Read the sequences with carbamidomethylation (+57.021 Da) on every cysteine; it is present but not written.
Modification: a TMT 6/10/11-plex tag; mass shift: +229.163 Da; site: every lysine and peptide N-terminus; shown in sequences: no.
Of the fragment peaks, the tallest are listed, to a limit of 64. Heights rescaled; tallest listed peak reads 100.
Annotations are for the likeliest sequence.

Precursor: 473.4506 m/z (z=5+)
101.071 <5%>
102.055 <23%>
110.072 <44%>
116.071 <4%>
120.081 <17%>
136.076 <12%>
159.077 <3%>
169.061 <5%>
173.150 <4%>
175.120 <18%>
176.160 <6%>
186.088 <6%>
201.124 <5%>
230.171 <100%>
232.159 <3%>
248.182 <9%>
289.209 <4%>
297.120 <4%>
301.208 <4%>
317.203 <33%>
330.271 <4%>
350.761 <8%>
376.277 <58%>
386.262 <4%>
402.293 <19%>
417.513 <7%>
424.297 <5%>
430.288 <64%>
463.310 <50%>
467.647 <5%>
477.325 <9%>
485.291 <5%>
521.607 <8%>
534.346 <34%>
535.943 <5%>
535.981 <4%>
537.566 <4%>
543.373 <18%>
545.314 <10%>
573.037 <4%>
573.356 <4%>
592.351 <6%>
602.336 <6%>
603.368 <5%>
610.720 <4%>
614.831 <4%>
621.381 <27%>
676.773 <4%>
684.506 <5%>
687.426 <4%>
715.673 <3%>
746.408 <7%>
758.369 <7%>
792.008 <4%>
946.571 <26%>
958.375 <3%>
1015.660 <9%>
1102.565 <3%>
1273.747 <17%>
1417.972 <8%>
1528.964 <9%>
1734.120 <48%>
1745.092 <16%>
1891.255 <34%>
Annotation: [(376.28, "y1"), (463.31, "y2"), (232.16, "y2^2"), (534.35, "y3"), (621.38, "y4"), (317.20, "b1"), (430.29, "b2"), (543.37, "b3"), (758.37, "b11^2"), (603.37, "y4-H2O"), (289.21, "a1"), (402.29, "a2"), (159.08, "int SA"), (186.09, "int GQ"), (201.12, "int LS"), (101.07, "imm(Q)"), (102.06, "imm(E)"), (110.07, "imm(H)"), (136.08, "imm(Y)"), (230.17, "intact tag")]
Suggested sequence: SLLEGQEDHYNNLSASK
Certainty: very strong
Modified residues: only the fixed ones | Elemental formula: C96[13C]8H165N25[15N]2O35 | Matched intensity: 58% | Species: Homo sapiens | Order not fixed by the main ion series: E4-N11, N12-L13

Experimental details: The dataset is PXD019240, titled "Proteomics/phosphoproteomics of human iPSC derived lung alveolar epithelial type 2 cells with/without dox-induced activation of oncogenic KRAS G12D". Sample species: Homo sapiens. Experimental condition: strain: iPSC line with NKX2-1 GFP and SFTPC tdTomato reporters; material: iPSC-derived alveolar epithelial type 2 cells; genotype: doxycycline-inducible KRAS G12D in AAVS1; extract: whole proteome; tmt mix: doxycycline vs vehicle. Proteins were digested with trypsin. Measurements were performed with Q Exactive HF-X as the instrument. The peak lists were processed by MaxQuant, which moves fragments of known charge to their 1+ m/z.